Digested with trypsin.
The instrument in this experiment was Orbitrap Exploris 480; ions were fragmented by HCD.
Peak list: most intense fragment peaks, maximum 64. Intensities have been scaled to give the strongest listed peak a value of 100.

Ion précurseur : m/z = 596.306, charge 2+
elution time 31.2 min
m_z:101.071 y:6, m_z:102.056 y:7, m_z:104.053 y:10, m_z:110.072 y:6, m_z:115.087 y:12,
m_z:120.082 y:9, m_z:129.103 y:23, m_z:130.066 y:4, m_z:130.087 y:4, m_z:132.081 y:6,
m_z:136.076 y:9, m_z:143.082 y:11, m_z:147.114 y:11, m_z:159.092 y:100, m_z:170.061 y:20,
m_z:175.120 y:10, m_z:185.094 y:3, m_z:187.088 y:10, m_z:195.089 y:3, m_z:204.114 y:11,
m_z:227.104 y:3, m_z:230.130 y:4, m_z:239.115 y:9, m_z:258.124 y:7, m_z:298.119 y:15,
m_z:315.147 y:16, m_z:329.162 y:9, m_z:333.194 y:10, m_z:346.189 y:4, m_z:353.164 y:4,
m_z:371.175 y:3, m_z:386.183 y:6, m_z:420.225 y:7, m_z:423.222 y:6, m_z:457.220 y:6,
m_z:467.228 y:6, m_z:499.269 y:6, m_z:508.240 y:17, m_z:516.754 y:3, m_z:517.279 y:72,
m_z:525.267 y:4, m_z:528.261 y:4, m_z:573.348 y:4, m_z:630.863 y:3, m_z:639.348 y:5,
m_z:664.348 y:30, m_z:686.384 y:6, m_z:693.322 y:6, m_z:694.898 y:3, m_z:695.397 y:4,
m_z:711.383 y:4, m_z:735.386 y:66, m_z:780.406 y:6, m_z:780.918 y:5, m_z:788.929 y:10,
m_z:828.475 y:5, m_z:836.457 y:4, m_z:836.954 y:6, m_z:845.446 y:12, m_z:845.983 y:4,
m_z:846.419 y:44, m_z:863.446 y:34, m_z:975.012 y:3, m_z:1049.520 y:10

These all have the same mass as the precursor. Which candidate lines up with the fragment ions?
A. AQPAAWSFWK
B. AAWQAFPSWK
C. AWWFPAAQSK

Select B (AAWQAFPSWK). In terms of matched b and y ions, the counts are 2 for A, 13 for B and 2 for C.

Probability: 99%
Fragment assignments: imm Q (101.071) | a2 (115.087) | imm F (120.082) | y1-H2O (129.103) | y1-NH3 (130.087) | b2 (143.082) | y1 (147.114) | imm W (159.092) | internal PS (185.094) | internal AW-CO (230.130) | internal AW (258.124) | internal WQ (315.147) | b3 (329.162) | y2 (333.194) | internal PSW-H2O (353.164) | internal PSW (371.175) | internal AWQ (386.183) | y3 (420.225) | y7-H2O 2+ (423.222) | b4 (457.220) | y4-H2O (499.269) | y8-NH3 2+ (516.754) | y4 (517.279) | y8 2+ (525.267) | b5 (528.261) | y5 (664.348) | y6 (735.386) | y7-NH3 (846.419) | y7 (863.446) | y8 (1049.520)